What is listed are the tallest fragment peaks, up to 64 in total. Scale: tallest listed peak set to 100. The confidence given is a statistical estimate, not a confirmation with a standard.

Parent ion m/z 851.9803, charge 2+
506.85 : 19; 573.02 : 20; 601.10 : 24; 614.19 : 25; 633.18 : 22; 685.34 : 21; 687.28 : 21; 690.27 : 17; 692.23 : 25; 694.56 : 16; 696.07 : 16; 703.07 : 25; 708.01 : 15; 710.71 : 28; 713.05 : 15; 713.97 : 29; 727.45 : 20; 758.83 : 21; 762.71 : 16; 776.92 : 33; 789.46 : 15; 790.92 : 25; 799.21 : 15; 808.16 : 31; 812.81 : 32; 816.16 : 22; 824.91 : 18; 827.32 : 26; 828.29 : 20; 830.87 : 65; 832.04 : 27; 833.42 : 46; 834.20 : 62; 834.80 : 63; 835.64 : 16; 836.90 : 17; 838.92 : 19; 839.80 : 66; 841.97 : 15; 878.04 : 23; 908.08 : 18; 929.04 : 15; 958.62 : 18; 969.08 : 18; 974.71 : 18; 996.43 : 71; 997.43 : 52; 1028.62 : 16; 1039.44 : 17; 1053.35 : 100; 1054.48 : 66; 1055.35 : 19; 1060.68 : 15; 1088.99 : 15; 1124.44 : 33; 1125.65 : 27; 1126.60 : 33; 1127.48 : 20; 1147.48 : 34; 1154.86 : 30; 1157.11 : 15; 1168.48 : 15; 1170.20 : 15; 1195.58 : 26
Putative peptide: VFNFAAGPATLPASVLK (prob. 90%)
Modified residues: none | Chemical formula: C81H127N19O21 | Theoretical neutral mass: 1701.9454 Da | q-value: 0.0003 | Precursor neutral mass: 1701.946 Da | Stretches of unproven order: V1-F4, P8-T10, P12-K17
Annotation:
  614.19 y6
  727.45 y7
  996.43 y10
  1053.35 y11
  1124.44 y12
  1195.58 y13
  633.18 b6-NH3
  1168.48 b12-H2O
  997.43 y10 13C
  1054.48 y11 13C

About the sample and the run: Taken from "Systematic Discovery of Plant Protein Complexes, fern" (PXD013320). Species: Ceratopteris richardii. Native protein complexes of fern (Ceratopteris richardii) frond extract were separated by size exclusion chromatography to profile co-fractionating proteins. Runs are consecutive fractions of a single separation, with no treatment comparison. Experimental condition: run type: fraction series; material: frond extract; extract: native extract, size exclusion chromatography. Proteins were proteolysed with trypsin. MS/MS acquired on Orbitrap Fusion. Expect fragment mass errors of up to 0.5 m/z.